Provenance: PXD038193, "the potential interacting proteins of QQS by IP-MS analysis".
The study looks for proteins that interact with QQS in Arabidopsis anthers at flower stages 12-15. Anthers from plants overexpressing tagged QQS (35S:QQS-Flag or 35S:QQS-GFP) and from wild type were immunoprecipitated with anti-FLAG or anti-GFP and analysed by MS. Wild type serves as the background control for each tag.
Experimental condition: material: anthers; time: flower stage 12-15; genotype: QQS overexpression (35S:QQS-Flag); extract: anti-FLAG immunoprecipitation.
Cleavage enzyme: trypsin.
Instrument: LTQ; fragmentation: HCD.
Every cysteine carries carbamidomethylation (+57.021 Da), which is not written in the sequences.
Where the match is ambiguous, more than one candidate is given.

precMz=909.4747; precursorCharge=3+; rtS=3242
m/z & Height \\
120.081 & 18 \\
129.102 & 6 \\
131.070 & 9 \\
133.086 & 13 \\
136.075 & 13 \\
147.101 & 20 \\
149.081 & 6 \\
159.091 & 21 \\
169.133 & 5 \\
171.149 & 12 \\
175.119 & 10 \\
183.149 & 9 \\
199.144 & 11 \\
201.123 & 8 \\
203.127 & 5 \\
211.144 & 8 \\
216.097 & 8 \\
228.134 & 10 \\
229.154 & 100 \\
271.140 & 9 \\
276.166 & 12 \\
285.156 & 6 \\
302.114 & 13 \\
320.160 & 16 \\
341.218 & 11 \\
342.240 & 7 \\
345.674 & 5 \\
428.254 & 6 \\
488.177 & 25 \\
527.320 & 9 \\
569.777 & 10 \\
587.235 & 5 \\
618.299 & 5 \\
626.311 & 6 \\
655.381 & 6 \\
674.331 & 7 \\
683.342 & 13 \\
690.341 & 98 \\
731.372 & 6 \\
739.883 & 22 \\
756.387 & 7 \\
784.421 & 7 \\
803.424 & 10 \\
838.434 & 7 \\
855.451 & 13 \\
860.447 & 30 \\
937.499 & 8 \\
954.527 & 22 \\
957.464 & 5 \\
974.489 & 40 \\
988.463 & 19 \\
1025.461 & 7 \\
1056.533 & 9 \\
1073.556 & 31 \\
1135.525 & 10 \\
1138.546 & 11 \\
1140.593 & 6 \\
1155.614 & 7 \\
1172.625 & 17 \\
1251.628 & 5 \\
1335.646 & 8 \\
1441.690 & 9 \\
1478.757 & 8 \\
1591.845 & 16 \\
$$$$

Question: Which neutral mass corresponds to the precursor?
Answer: (m/z − 1.00728) × 3 = 2725.402 Da.

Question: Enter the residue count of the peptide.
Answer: A total of 25 residues.

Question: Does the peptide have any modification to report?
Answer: The answer is no.

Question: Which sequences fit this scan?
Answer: VVTNLQEAVWDADIVVNGLPSTETR (0.99)

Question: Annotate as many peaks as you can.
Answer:
y6+: 690.341
y9+: 974.489
y10+: 1073.556
y8+: 860.447
WDAD internal: 488.177
b9+: 954.527
immonium W: 159.091
y11+: 1172.625
WD internal: 302.114
b8+: 855.451
y2+: 276.166
a2+: 171.149
b2+: 199.144
y7+: 803.424
NL internal: 228.134
y1+: 175.119
b5+: 527.320
VNG internal: 271.140
y10-NH3+: 1056.533
LP-CO internal: 183.149
b13+: 1441.690
TN internal: 216.097
VT internal: 201.123
LP internal: 211.144
b9-NH3+: 937.499
b8-NH3+: 838.434
b7+: 784.421
b10+: 1140.593
b6+: 655.381
NGL internal: 285.156
y9-NH3+: 957.464
y6++: 345.674

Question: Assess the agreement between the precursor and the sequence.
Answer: By calculation the m/z is 909.4714, which means an error of +3.7 ppm.